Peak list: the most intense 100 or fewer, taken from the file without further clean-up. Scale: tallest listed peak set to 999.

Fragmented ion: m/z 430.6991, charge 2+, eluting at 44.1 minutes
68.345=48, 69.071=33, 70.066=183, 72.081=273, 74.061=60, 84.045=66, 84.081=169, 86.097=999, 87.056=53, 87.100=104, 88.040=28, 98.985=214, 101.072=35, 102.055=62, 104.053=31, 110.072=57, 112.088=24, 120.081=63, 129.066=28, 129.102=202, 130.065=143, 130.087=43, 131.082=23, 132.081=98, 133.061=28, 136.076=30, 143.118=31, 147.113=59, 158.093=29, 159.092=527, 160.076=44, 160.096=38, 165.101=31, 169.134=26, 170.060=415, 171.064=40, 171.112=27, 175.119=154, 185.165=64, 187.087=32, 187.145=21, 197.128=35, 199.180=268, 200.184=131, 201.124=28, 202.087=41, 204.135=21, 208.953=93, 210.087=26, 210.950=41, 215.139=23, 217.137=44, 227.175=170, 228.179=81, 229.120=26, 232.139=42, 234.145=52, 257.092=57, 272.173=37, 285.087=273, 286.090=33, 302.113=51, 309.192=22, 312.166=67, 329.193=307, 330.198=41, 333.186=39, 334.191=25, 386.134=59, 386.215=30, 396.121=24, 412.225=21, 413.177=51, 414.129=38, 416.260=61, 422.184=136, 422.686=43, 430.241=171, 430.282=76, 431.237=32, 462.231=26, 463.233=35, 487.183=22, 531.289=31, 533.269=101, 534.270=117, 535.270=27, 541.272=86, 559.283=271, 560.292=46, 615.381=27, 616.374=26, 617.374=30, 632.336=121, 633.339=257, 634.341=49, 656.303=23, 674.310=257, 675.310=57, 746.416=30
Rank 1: WDETPGR - 80%
Peak assignments:
- imm. P, 70.066
- imm. T, 74.061
- imm. E-H2O, 84.045
- imm. D, 88.040
- imm. E, 102.055
- imm. R-NH3, 112.088
- y1-NH3, 158.093
- imm. W, 159.092
- imm. W iso1, 160.096
- y1, 175.119
- y2, 232.139
- b2, 302.113
- y3-NH3, 312.166
- y3, 329.193
- y3 iso1, 330.198
- precursor-NH3++, 422.184
- precursor-NH3++ iso1, 422.686
- y5-H2O, 541.272
- y5, 559.283
- y6-H2O, 656.303
- y6, 674.310
- y6 iso1, 675.310

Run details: Species in the dataset: Homo sapiens and Mus musculus. Digested with trypsin. Note that the instrument was Q Exactive.